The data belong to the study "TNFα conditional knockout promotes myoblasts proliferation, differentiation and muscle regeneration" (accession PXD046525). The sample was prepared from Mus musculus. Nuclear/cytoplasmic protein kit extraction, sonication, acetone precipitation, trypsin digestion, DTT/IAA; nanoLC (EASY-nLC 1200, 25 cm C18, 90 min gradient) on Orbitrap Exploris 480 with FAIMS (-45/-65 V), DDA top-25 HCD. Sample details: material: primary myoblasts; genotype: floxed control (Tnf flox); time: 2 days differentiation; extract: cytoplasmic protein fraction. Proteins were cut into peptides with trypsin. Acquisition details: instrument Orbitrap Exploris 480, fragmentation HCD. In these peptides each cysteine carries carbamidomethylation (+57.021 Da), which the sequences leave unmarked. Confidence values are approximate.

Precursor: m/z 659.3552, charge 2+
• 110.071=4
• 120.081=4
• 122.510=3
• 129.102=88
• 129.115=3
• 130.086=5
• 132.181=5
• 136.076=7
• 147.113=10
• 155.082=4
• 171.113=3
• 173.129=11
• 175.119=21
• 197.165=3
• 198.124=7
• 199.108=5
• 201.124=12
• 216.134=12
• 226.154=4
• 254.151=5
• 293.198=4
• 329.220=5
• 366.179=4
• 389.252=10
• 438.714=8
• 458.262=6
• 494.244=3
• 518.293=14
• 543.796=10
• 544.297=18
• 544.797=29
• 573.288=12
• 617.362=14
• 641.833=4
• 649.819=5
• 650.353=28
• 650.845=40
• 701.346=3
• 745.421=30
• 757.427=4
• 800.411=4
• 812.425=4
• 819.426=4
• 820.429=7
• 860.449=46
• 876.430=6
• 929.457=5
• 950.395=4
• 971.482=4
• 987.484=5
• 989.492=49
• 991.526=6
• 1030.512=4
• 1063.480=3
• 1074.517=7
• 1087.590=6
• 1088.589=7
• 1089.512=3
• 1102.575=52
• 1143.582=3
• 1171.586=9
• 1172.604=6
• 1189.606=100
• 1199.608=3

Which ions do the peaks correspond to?
y1 +R at 175.119 | y3 +TL at 389.252 | y4 +E at 518.293 | y5 +V at 617.362 | y6 +Q at 745.421 | y7 +D at 860.449 | y8 +E at 989.492 | y9 +L at 1102.575 | y10 +S at 1189.606 | b2 +KS at 216.134 | b3 +L at 329.220 | b4 +E at 458.262 | b5 +D at 573.288 | b6 +Q at 701.346 | b7 +V at 800.411 | b8 +E at 929.457 | b9 +T at 1030.512 | b10 +L at 1143.582 | y8-H2O at 971.482 | y10-H2O at 1171.586 | b2-H2O at 198.124 | b2-NH3 at 199.108 | prec-H2O(2+) at 650.353 | prec-NH3(2+) at 650.845 | int. SL-CO at 173.129 | int. SL at 201.124 | imm R at 129.115

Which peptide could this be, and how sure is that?
KSLEDQVETLR (99%)